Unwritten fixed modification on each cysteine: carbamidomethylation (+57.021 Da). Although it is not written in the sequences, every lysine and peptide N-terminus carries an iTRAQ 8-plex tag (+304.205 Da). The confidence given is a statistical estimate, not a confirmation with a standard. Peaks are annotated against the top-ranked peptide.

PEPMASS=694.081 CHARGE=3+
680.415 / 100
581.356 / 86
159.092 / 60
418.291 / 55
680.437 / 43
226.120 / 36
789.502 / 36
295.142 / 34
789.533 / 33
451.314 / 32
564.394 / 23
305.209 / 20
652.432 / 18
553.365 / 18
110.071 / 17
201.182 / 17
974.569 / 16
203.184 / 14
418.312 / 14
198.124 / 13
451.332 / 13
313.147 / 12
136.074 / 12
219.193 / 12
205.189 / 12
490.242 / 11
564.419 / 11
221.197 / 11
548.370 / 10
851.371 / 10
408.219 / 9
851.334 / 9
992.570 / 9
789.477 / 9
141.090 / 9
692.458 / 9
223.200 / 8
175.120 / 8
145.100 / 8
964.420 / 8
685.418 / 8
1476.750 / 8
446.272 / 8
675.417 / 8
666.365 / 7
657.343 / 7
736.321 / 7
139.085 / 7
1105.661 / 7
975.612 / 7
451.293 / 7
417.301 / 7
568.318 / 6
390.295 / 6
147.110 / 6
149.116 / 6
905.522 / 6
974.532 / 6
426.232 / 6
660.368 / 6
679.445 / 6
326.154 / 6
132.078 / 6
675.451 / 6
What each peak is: 136.074 is imm(Y); 159.092 is imm(W); 305.209 is whole tag; 313.147 is int. PQS; 390.295 is a1; 418.291 is b1; 426.232 is int. PQSL; 451.314 is y1; 553.365 is a2; 564.394 is y2; 581.356 is b2; 652.432 is a3; 675.417 is y3-NH3; 680.437 is b3; 692.458 is y3; 789.502 is y4; 905.522 is b5; 974.569 is b6-H2O; 975.612 is y5; 992.570 is b6; 1105.661 is b7
Proposed peptide: LYVPQSLWPQIK
Probability correct: 99%
Runners-up: nothing close
Intensity explained: 47%; Species: Felis catus; Measured neutral mass: 2079.221 Da; Residues whose order the peaks leave open: P4-Q5

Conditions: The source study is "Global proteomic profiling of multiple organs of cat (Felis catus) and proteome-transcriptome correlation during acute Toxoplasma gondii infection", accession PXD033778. The analysed material came from Felis catus. The sample: time: 7 days post-infection. Digestion: trypsin. The peptides were measured on TripleTOF 5600.